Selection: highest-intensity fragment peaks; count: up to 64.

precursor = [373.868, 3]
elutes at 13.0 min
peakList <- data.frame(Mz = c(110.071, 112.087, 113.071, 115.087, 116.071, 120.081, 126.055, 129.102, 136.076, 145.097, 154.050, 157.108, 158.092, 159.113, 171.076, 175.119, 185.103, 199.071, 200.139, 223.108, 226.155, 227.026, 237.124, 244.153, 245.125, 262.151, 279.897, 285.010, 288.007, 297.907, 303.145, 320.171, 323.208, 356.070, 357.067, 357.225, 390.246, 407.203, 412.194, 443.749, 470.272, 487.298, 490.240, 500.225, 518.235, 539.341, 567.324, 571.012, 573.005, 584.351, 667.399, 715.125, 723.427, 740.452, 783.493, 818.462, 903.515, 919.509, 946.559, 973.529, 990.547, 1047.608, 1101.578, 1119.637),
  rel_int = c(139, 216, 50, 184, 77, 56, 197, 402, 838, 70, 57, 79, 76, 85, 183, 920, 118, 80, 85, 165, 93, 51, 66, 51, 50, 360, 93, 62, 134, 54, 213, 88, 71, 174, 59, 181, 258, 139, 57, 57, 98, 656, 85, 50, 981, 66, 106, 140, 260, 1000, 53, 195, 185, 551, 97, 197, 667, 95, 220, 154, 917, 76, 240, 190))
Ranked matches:
  ESYRPPKSR	0.99
Molecular formula: C48H78N16O15; Monoisotopic mass: 1118.5833 Da; Cleavages seen: 8 of 8; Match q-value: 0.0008; Protein: Microtubule organization protein AKNA (AKNA, Q7Z591); Residues: 374-382; Taxon: Homo sapiens
Fragment ions:
ion	m/z
imm(R-NH3)	112.087
imm(Y)	136.076
y1-H2O	157.108
y1-NH3	158.092
y1	175.119
b2-H2O	199.071
int. PK	226.155
y4++	244.153
y2-NH3	245.125
y2	262.151
int. YR	320.171
int. PPK	323.208
y3	390.246
int. SYR	407.203
y7-NH3++	443.749
y4-NH3	470.272
y4	487.298
b4-H2O	518.235
y5-NH3	567.324
y5	584.351
y6-NH3	723.427
y6	740.452
y7	903.515
y8-NH3	973.529
y8	990.547

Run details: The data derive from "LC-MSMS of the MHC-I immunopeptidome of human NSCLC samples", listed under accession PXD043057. The specimen is from Homo sapiens. Frozen tumor tissue homogenized in CHAPS lysis buffer; MHC I complexes immunoprecipitated with W6/32 antibody beads, acid-eluted, peptides desalted on C18 stage tips; label-free nanoLC-MS/MS (C18, positive mode) on Q Exactive HF or Orbitrap Exploris 480. Experimental condition: material: lung tumor tissue; clinical group: non-small cell lung carcinoma; extract: MHC class I immunoprecipitation (W6/32), eluted peptides. The peptides went into the measurement without being digested by a protease.